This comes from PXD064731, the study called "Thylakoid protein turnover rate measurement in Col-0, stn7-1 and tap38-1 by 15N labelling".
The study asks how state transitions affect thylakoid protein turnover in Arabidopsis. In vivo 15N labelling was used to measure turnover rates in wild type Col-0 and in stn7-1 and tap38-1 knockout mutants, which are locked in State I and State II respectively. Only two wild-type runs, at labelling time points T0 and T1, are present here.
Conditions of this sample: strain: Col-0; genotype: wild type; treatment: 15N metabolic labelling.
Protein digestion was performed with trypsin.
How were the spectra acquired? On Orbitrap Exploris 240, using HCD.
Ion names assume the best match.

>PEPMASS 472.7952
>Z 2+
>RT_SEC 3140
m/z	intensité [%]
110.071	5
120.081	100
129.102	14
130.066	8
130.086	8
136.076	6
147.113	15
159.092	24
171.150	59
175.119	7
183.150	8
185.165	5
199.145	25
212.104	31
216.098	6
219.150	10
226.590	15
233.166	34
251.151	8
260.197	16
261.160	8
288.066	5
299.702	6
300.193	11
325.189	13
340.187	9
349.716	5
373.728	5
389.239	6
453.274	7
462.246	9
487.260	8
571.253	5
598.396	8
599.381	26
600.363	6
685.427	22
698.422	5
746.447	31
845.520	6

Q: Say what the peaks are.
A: {"147.11": "y1+ +K", "260.20": "y2+ +L", "389.24": "y3+ +E", "599.38": "y5+ +PL", "300.19": "y5++", "746.45": "y6+ +F", "373.73": "y6++", "845.52": "y7+ +V", "199.15": "b2+ +VV", "129.10": "y1-H2O+", "130.09": "y1-NH3+", "171.15": "a2+", "340.19": "PLE internal", "453.27": "PLEL internal", "487.26": "FPLE internal", "120.08": "immonium F"}

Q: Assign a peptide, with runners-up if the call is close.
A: VVFPLELK
Conf.: 0.99

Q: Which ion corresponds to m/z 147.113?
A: The m/z 147.113 peak is y1+, meaning the last residue (K), charge 1+.

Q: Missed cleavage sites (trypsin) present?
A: No, none.

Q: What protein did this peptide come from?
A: Ubiquitin carboxyl-terminal hydrolase 3 (UBP3, O24454), residues 278 to 285 (other genes whose proteins hold it: 3).

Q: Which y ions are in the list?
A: y1, y2, y3, y5, y6 and y7.